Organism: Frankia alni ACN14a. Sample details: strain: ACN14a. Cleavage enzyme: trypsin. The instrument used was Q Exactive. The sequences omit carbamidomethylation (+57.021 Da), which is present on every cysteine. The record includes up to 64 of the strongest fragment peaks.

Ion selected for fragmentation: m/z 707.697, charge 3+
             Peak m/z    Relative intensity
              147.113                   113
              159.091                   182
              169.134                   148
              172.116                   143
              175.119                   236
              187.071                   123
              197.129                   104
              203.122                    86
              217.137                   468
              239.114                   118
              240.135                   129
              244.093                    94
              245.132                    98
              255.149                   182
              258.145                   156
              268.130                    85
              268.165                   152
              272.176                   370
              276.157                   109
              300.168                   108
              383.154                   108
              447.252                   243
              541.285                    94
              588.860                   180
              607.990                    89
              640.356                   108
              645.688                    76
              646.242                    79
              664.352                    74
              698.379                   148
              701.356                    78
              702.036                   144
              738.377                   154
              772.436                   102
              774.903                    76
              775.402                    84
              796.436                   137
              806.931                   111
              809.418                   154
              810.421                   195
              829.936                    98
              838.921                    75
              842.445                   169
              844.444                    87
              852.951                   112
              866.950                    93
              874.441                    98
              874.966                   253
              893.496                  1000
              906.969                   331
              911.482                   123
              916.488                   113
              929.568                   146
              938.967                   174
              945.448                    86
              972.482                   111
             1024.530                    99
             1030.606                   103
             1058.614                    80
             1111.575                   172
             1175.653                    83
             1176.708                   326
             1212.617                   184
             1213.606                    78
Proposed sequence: EGVDQPVALTSMPGVVQHTR
Est. probability: 0.90
Lower-ranked matches: -
Calculated mass: 2120.0684 Da
Matched intensity: 29%
Bond coverage: 9 of 19
Protein: Delta-aminolevulinic acid dehydratase (hemB, Q0RS14)
Position in protein: 19-38
Organism: Frankia alni
Explained peaks: {"y8": 893.496, "y8++": 447.252, "y1": 175.119, "y11": 1212.617, "y10": 1111.575, "a3": 258.145, "internal PVA": 268.165, "y7": 796.436, "b2": 187.071, "b4-H2O": 383.154, "y5": 640.356, "y9": 1024.530, "y4": 541.285, "b3-H2O": 268.130}